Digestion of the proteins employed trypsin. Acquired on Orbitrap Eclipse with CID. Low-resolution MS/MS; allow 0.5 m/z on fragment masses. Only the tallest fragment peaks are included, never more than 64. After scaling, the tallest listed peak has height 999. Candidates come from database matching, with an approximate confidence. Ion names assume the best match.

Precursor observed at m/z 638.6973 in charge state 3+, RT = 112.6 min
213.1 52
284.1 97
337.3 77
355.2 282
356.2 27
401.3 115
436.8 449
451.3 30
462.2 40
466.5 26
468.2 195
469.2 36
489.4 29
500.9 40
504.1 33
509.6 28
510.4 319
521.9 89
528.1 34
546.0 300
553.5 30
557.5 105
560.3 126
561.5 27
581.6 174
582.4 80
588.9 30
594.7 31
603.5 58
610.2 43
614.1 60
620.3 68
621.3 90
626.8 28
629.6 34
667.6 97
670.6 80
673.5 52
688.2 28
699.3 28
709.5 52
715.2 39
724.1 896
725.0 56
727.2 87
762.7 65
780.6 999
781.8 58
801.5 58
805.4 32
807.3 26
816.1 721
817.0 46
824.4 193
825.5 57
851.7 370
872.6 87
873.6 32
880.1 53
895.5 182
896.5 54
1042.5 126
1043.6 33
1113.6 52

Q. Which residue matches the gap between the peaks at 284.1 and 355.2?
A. The difference is 71.1, which corresponds to alanine (A), residue mass 71.0.

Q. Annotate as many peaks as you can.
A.
213.1  y2 +GH
284.1  y3 +A
355.2  y4 +A
468.2  y5 +I
709.5  y7 +QL
824.4  y8 +D
895.5  y9 +A
1042.5  y10 +F
521.9  y10²⁺
1113.6  y11 +A
557.5  y11²⁺
621.3  y12²⁺ +Q
489.4  b2 +[TMTpro]-IA
560.3  b3 +A
673.5  b4 +L
801.5  b5 +Q
401.3  b5²⁺
872.6  b6 +A
436.8  b6²⁺
510.4  b7²⁺ +F
546.0  b8²⁺ +A
603.5  b9²⁺ +D
667.6  b10²⁺ +Q
724.1  b11²⁺ +L
780.6  b12²⁺ +I
816.1  b13²⁺ +A
851.7  b14²⁺ +A
880.1  b15²⁺ +G
356.2  y4 iso1
469.2  y5 iso1
561.5  b3 iso1
825.5  y8 iso1
873.6  b6 iso1
896.5  y9 iso1
1043.6  y10 iso1

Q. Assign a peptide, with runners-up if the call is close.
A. [TMTpro]-IAALQAFADQLIAAGH (very strong)